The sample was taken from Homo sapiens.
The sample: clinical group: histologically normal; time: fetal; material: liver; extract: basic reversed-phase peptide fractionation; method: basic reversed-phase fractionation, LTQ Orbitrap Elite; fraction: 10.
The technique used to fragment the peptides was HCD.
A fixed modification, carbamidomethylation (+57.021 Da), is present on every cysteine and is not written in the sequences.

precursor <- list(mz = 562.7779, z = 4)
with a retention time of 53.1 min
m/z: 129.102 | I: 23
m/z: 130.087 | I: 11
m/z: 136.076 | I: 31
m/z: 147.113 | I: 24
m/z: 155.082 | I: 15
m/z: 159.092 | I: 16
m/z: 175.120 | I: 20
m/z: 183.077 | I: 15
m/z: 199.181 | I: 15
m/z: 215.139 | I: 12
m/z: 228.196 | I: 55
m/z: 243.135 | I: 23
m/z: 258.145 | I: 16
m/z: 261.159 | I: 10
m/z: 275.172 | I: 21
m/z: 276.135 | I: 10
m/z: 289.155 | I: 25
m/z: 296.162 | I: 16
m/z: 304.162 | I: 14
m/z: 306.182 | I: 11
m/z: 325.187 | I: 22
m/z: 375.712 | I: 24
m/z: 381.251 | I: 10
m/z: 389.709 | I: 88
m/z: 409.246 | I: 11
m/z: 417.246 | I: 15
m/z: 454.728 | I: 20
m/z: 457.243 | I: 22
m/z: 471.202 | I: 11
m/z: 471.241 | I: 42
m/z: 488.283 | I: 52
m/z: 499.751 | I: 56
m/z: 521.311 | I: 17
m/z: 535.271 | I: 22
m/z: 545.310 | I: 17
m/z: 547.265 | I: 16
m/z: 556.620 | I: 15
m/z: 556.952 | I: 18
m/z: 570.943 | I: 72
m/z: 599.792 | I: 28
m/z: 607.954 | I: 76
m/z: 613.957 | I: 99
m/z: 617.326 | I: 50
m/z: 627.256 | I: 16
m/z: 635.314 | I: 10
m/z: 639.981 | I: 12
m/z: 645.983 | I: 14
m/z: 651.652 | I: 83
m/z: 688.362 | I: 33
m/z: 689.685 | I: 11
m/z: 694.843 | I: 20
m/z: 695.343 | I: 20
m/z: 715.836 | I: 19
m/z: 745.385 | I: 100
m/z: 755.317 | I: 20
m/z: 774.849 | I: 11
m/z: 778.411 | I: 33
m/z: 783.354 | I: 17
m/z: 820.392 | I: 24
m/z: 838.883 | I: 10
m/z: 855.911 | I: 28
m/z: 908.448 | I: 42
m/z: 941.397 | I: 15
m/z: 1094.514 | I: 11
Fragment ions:
147.113	y1 +K
275.172	y2 +Q
635.314	y5 +SCL
694.843	y11^2
820.392	y14^2 +GGH
547.265	y14^3
855.911	y15^2 +A
570.943	y15^3
613.957	y16^3 +E
651.652	y17^3 +L
183.077	b2 +[-17.0265]-QA
296.162	b3 +L
409.246	b4 +L
129.102	y1-H2O
130.087	y1-NH3
258.145	y2-NH3
155.082	a2
381.251	a4
695.343	y11^2 iso1
Best hit: [-17.0265]-QALLEAGGHHRPEFSSCLQK - 0.90
PTMs: cyclisation to pyroglutamate on the N-terminus; Chemical formula: C97H150N30O30S; Calculated mass: 2247.0855 Da; Intensity explained: 31%; Protein's organism: Homo sapiens; Measured neutral mass: 2247.082 Da; Stretches of unproven order: Q1-A2, G7-H9, H10-S15, S16-L18